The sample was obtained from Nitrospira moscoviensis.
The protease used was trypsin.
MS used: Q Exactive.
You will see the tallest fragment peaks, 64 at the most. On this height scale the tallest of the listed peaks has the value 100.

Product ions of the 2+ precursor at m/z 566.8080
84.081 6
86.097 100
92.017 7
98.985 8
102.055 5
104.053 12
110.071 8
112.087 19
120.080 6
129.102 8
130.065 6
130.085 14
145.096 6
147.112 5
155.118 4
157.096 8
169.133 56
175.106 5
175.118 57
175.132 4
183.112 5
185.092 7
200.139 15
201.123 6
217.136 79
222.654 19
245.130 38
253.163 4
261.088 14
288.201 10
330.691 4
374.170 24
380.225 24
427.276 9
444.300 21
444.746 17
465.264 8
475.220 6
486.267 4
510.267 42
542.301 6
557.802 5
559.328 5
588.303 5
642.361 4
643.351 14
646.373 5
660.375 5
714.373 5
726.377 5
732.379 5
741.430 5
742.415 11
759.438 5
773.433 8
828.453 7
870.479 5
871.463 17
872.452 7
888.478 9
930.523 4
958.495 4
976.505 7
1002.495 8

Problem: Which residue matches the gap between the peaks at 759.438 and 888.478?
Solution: They sit 129.040 apart, and that matches glutamate (E) (residue mass 129.043).

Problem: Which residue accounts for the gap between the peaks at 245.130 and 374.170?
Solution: Measured gap 129.040 versus residue mass 129.043: a match to glutamate (E).

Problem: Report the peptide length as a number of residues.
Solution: A total of 9 residues.

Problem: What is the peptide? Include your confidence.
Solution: IMEVTDLRR [99%]

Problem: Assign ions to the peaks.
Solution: {"86.097": "Imm-L/I", "102.055": "Imm-E", "104.053": "Imm-M", "112.087": "Imm-R-NH3", "175.118": "y1", "183.112": "int(VT-H2O)", "201.123": "int(VT)", "217.136": "a2", "245.130": "b2", "261.088": "int(ME)", "330.691": "y5^2", "374.170": "b3", "380.225": "y6^2", "427.276": "y3-NH3", "444.300": "y3", "444.746": "y7^2", "486.267": "int(TDLR)", "510.267": "y8^2", "542.301": "y4-NH3", "557.802": "precursor-H2O^2", "559.328": "y4", "642.361": "y5-H2O", "643.351": "y5-NH3", "660.375": "y5", "741.430": "y6-H2O", "742.415": "y6-NH3", "759.438": "y6", "870.479": "y7-H2O", "871.463": "y7-NH3", "888.478": "y7", "958.495": "b8", "1002.495": "y8-NH3"}

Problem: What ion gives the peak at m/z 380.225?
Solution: Peak m/z 380.225 -> y6^2: the last 6 residues (VTDLRR), charge 2+.

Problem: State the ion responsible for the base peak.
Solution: m/z 86.097 is Imm-L/I: the immonium ion of leucine or isoleucine.